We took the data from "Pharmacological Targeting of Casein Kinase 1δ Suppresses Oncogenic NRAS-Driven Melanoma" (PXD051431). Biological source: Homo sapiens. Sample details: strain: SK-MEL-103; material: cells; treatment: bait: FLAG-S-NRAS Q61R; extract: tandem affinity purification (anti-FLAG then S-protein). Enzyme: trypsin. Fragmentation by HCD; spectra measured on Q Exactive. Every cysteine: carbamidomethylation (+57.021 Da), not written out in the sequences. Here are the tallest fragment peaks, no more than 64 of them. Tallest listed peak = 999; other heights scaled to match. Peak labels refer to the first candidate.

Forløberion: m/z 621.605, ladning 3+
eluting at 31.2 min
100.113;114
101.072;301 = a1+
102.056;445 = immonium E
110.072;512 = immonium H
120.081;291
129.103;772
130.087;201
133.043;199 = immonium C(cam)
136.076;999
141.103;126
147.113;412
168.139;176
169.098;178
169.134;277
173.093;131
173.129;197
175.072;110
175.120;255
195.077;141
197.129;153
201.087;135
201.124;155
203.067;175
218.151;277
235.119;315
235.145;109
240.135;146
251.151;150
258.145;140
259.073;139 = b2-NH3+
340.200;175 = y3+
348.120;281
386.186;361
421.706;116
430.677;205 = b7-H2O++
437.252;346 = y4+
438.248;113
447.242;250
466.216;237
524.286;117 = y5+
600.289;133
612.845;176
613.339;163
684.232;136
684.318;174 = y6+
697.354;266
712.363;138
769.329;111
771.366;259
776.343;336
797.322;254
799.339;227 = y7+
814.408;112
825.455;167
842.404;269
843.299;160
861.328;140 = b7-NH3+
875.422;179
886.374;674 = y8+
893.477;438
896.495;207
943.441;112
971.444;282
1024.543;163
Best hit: QM[Oxidation]EKDETVSDCSPHIA
Certainty: good, 90%
Competing matches: -
Intensity explained: 24%
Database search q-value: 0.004
Organism: Homo sapiens
Observed mass: 1861.793 Da
Cleavage: one end was not made by the enzyme
Order not fixed by the main ion series: Q1-V8, H14-A16